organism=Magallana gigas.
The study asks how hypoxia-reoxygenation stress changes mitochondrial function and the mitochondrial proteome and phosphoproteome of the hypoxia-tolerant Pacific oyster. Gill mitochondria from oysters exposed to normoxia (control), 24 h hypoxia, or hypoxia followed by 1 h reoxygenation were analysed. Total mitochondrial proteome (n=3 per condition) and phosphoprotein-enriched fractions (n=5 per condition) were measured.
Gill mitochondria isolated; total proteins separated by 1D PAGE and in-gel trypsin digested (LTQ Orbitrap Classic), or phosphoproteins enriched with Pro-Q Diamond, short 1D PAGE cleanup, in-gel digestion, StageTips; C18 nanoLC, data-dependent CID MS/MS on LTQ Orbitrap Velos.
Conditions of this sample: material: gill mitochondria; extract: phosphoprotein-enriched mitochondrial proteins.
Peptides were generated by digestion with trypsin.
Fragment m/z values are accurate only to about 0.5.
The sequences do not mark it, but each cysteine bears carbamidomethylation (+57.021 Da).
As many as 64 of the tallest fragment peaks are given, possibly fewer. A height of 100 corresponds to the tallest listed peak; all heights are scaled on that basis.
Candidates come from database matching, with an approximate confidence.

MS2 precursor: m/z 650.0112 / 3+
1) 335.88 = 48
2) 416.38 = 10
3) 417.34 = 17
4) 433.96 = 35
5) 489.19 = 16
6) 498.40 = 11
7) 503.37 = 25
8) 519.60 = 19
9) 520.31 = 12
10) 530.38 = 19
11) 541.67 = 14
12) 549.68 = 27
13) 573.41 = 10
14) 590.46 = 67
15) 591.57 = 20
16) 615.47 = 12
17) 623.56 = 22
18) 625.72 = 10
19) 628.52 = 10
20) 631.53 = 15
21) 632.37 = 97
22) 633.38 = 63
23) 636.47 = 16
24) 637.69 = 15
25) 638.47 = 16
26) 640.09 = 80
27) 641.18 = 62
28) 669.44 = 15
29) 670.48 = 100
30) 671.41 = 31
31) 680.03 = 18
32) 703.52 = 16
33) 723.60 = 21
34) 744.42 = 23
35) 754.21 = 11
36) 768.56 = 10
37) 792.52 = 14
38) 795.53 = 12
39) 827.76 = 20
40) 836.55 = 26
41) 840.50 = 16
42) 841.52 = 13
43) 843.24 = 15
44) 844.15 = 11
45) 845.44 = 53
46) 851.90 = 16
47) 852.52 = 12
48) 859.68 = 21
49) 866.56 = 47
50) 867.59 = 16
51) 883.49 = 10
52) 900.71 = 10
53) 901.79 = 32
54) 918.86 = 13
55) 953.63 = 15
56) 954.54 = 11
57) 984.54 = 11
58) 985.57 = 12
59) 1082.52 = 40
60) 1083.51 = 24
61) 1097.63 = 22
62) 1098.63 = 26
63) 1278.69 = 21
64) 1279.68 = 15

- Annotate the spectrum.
  y4 (417.34) | y6 (573.41) | y7 (670.48) | y7²⁺ (335.88) | y9 (866.56) | y9²⁺ (433.96) | y10²⁺ (498.40) | y15²⁺ (754.21) | y16²⁺ (827.76) | b7 (840.50) | b8 (953.63) | b9 (1082.52) | b9²⁺ (541.67) | b10²⁺ (590.46) | b11 (1278.69) | b11²⁺ (640.09) | b17²⁺ (901.79) | y7 iso1 (671.41) | y9 iso1 (867.59) | b8 iso1 (954.54) | b9 iso1 (1083.51) | b11 iso1 (1279.68)

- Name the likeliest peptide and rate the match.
  FFFPDSVIEPVPVGQAAK - 99%

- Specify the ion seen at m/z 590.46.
  The peak at m/z 590.46 belongs to b10²⁺, i.e. the first 10 residues (FFFPDSVIEP), charge 2+.